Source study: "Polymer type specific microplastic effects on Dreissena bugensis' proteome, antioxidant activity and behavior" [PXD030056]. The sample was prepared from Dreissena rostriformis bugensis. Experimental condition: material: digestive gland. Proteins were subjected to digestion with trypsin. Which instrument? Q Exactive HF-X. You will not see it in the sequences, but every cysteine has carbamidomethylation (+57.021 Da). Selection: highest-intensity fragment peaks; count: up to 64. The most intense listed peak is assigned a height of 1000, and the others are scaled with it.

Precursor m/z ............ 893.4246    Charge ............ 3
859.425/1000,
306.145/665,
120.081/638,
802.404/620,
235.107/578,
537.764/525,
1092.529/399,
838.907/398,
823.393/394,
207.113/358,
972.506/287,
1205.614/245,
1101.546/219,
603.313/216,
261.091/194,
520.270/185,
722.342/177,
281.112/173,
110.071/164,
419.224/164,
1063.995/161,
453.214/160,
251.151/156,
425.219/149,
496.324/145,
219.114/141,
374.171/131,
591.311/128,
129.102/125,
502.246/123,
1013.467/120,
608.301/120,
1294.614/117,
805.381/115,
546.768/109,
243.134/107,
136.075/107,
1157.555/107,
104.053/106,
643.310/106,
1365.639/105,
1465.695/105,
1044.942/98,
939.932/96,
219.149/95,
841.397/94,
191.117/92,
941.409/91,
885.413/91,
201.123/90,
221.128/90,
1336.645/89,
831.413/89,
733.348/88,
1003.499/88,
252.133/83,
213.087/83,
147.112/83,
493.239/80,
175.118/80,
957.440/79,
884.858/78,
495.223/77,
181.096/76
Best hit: SFAFVTFSDPDVAHSLCGEDHIVK
How sure: near certain
PTMs: only the fixed ones
Molecular formula: C120H176N30O38S
Calculated mass: 2677.2483 Da
Error: +1.4 ppm
Matched intensity: 37%
Bond coverage: 14 of 23
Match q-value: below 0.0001
Protein: TAR DNA-binding protein 43 (DPMN_175724, A0A9D4E8P3)
Precursor neutral mass: 2677.252 Da
Order taken from the database: S1-F2, S8-D9, P10-V12, S15-L16, G18-D20, H21-V23
Labelled peaks: 110.071: imm(H), 120.081: imm(F), 129.102: y1-H2O, 147.112: y1, 207.113: a2, 235.107: b2, 306.145: b3, 419.224: int(AFVT), 425.219: a4, 453.214: b4, 496.324: y4, 838.907: y15^2+, 939.932: y17^2+, 941.409: b17^2+, 957.440: y8, 1013.467: y18^2+, 1063.995: y19^2+, 1157.555: y10, 1294.614: y11, 1365.639: y12